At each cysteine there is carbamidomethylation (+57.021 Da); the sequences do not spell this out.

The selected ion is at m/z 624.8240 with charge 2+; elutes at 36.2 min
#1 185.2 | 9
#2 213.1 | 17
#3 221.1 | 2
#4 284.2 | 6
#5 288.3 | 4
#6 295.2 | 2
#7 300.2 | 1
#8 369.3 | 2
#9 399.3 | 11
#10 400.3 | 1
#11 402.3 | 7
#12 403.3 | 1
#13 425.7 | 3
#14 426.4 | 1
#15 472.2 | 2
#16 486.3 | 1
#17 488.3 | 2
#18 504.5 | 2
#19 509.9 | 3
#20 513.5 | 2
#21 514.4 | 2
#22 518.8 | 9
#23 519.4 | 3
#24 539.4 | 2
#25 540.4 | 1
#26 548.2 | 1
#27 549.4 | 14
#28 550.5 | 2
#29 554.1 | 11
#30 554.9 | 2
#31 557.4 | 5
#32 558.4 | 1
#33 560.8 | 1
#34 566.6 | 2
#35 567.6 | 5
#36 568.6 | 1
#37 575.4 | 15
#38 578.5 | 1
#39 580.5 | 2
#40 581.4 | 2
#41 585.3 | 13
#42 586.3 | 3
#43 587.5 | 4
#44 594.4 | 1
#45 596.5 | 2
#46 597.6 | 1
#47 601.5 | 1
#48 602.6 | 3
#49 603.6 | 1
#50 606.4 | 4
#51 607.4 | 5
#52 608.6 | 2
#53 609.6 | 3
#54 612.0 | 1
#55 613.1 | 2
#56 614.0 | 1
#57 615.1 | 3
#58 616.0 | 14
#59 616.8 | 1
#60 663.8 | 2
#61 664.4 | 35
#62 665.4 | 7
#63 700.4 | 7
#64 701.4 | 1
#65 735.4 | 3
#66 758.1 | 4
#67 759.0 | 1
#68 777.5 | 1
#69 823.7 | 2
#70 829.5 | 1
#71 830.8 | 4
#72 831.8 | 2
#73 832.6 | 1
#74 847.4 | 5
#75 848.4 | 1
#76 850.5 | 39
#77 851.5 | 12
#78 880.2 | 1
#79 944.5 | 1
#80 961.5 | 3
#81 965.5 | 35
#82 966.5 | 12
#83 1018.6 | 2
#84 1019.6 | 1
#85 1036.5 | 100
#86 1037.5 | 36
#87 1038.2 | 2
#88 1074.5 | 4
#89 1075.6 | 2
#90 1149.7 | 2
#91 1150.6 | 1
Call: VLADWDFNIR
Assignment confidence: firm, 99%
Chemical formula: C58H85N15O16
Theoretical neutral mass: 1247.6299 Da
Precursor error: +2.9 ppm
Explained intensity: 79%
Protein: PGL/p-HBAD biosynthesis glycosyltransferase Rv2957 (Rv2957, P9WMX7)
Position in protein: 171-180
Peak labels: [(185.2, "a2"), (213.1, "b2"), (284.2, "b3"), (288.3, "y2"), (399.3, "b4"), (400.3, "b4 isotope"), (402.3, "y3"), (403.3, "y3 isotope"), (425.7, "y6(2+)"), (518.8, "y8(2+)"), (549.4, "y4"), (550.5, "y4 isotope"), (557.4, "a5"), (575.4, "y9(2+)"), (585.3, "b5"), (586.3, "b5 isotope"), (616.0, "prec-H2O(2+)"), (664.4, "y5"), (665.4, "y5 isotope"), (700.4, "b6"), (701.4, "b6 isotope"), (847.4, "b7"), (848.4, "b7 isotope"), (850.5, "y6"), (851.5, "y6 isotope"), (961.5, "b8"), (965.5, "y7"), (966.5, "y7 isotope"), (1018.6, "y8-H2O"), (1019.6, "y8-H2O isotope"), (1036.5, "y8"), (1037.5, "y8 isotope"), (1074.5, "b9"), (1075.6, "b9 isotope"), (1149.7, "y9"), (1150.6, "y9 isotope")]

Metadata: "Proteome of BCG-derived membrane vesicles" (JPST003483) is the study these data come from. The sample comes from Mycobacterium tuberculosis variant bovis BCG. The sample: strain: BCG; material: membrane vesicles; extract: SDS-PAGE in-gel tryptic digest. The digestion used trypsin. Instrument used: LTQ Orbitrap Velos Pro. MS2 resolution: low (0.5 m/z tolerance).